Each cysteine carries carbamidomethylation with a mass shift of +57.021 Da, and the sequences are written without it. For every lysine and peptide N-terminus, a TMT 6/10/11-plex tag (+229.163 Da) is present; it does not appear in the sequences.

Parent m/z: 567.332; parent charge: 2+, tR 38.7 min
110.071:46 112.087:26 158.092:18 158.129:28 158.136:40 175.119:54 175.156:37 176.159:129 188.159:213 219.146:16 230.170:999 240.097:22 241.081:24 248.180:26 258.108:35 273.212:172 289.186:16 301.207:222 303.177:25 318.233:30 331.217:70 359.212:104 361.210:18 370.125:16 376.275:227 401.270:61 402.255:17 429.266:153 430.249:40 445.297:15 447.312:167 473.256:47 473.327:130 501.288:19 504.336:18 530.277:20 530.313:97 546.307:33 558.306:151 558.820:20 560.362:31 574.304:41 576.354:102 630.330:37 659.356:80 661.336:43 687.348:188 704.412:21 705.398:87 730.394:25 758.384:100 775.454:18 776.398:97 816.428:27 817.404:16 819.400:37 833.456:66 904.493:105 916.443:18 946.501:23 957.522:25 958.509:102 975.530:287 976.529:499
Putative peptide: AAGEEAK - 90%
Modifications: only the fixed ones
Theoretical neutral mass: 1132.6494 Da
Matched intensity: 53%
Cleavages seen: 5 of 6
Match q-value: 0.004
From protein: Autism susceptibility gene 2 protein (AUTS2, Q8WXX7)
Residues: 928-934
Explained peaks: y1 = 376.275; y2 = 447.312; y3 = 576.354; y4 = 705.398; y6 = 833.456; b1 = 301.207; b3 = 429.266; b4 = 558.306; b5 = 687.348; b6 = 758.384; y6-NH3 = 816.428; a1 = 273.212; a3 = 401.270; a4 = 530.313; a5 = 659.356; a6 = 730.394; p-NH3^2+ = 558.820; int. AGE-H2O = 240.097; int. AGE = 258.108; cleaved tag = 230.170

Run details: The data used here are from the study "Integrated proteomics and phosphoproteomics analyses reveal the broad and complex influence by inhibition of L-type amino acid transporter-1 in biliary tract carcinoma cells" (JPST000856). Origin (species): Homo sapiens. Cells treated with JPH203 for 1 day; proteins digested, TMT-labelled, phosphopeptides enriched by immobilized metal affinity chromatography (IMAC) or whole proteome analysed; fractionated; LC-MS/MS on Q Exactive with MS2-based TMT quantitation. Recorded for this sample: strain: KKU-100; material: biliary tract cancer cells; extract: whole proteome. The proteins had been digested by trypsin. Acquisition was done on Q Exactive.